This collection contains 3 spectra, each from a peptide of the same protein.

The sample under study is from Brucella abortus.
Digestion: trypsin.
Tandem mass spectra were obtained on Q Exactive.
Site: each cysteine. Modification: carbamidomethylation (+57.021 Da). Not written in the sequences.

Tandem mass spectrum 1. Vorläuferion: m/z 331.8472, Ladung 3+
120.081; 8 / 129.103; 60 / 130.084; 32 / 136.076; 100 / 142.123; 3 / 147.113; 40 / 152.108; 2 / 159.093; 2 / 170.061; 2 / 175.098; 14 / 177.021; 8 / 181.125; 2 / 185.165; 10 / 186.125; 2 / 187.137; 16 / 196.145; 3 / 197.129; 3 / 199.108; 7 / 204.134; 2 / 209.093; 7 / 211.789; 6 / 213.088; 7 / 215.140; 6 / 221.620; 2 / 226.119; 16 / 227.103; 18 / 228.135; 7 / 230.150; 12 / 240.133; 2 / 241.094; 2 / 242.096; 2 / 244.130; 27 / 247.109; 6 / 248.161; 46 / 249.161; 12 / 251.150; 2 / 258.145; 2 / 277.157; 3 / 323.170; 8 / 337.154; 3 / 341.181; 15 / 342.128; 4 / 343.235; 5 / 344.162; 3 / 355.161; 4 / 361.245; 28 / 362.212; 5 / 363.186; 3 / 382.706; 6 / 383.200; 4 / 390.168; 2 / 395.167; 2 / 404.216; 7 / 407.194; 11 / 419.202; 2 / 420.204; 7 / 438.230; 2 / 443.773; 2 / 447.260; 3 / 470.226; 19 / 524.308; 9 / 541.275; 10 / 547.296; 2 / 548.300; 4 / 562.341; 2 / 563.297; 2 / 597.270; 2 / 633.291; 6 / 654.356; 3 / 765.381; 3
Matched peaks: 136.076 = imm(Y), 129.103 = y1-H2O+, 248.161 = y2+, 147.113 = y1+, 130.084 = y1-NH3+, 361.245 = y3+, 244.130 = b2+, 470.226 = b4+, 227.103 = b2-NH3+, 226.119 = b2-H2O+, 341.181 = b3+, 249.161 = internal YL-CO, 230.150 = y2-H2O+, 524.308 = y4+, 323.170 = b3-H2O+, 213.088 = internal DP, 633.291 = b5+, 215.140 = internal LT, 343.235 = y3-H2O+, 342.128 = internal DPE, 197.129 = internal LT-H2O, 277.157 = internal YL, 181.125 = y3++, 390.168 = internal PEY
Best candidate: KDPEYLTK (prob. 0.99)

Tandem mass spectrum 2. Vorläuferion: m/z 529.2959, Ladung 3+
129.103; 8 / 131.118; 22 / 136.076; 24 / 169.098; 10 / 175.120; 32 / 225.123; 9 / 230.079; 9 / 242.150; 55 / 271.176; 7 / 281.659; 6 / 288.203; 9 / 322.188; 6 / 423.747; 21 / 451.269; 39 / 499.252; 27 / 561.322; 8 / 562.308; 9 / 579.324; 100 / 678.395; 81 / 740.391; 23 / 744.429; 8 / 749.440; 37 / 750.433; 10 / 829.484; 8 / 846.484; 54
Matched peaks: 579.324 = y4+, 678.395 = y5+, 242.150 = b2+, 846.484 = y7+, 451.269 = y3+, 749.440 = y6+, 175.120 = y1+, 136.076 = imm(Y), 740.391 = b7+, 423.747 = y7++, 169.098 = internal PA, 225.123 = b2-NH3+, 230.079 = internal ND, 288.203 = y2+, 562.308 = y4-NH3+, 271.176 = y2-NH3+
Best candidate: LQIGVNDPAVQYLR (prob. 0.99)

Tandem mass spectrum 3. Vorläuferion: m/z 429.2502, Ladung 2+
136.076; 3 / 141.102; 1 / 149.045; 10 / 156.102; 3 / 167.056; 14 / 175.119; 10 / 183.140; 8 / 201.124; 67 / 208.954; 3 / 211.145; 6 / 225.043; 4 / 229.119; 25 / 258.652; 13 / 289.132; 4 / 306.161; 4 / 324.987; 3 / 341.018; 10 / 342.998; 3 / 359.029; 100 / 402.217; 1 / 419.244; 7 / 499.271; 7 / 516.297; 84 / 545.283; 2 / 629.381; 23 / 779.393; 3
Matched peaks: 516.297 = y4+, 201.124 = a2+, 229.119 = b2+, 629.381 = y5+, 258.652 = y4++, 175.119 = y1+, 499.271 = y4-NH3+, 419.244 = y3+, 211.145 = internal IP, 289.132 = y2-NH3+, 306.161 = y2+, 402.217 = y3-NH3+
Best candidate: DIIPLMR (prob. 0.99)

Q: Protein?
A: Peptidoglycan-binding protein, hypothetical (BruAb1_0779, Q57DY7).

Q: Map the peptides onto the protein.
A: LQIGVNDPAVQYLR (110-123), DIIPLMR (263-269), KDPEYLTK (270-277).

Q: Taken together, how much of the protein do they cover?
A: That is 29 of 433 residues, so 7%.